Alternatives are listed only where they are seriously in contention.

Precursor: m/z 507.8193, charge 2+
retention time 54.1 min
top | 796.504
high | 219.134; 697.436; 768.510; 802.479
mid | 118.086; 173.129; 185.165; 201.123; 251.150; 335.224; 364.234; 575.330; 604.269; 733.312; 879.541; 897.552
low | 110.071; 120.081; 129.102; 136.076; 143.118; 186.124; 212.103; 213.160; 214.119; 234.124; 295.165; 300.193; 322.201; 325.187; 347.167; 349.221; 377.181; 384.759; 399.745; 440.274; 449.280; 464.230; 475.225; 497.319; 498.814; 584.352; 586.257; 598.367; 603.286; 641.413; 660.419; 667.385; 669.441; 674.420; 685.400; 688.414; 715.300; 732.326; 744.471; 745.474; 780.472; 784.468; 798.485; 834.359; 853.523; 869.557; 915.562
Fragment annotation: 118.09 -> y1, 219.13 -> y2, 674.42 -> y6, 802.48 -> y7, 915.56 -> y8, 213.16 -> b2, 497.32 -> b4, 584.35 -> b5, 697.44 -> b6, 349.22 -> b6(2+), 796.50 -> b7, 897.55 -> b8, 449.28 -> b8(2+), 201.12 -> y2-H2O, 300.19 -> y3-H2O, 784.47 -> y7-H2O, 879.54 -> b8-H2O, 440.27 -> b8-H2O(2+), 185.17 -> a2, 669.44 -> a6, 768.51 -> a7, 869.56 -> a8, 498.81 -> prec-H2O(2+)
Leading candidate: VLQRSLVTV (high)
Modified residues: none | Molecular formula: C45H83N13O13 | Monoisotopic mass: 1013.6233 Da | Intensity explained: 64% | Protein match: Exocyst complex component 3 (EXOC3, O60645) | Position in protein: 194-202

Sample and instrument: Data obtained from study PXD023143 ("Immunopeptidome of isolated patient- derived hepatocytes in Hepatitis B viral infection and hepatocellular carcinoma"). Material from Homo sapiens was analysed. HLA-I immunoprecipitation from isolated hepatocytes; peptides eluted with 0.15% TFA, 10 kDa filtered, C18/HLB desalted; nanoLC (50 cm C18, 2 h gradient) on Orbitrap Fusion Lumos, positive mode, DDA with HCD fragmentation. Sample conditions: extract: HLA-I bound peptides (immunoprecipitation). No protease was added before measurement. Tandem mass spectra were obtained on Orbitrap Fusion Lumos by means of HCD fragmentation.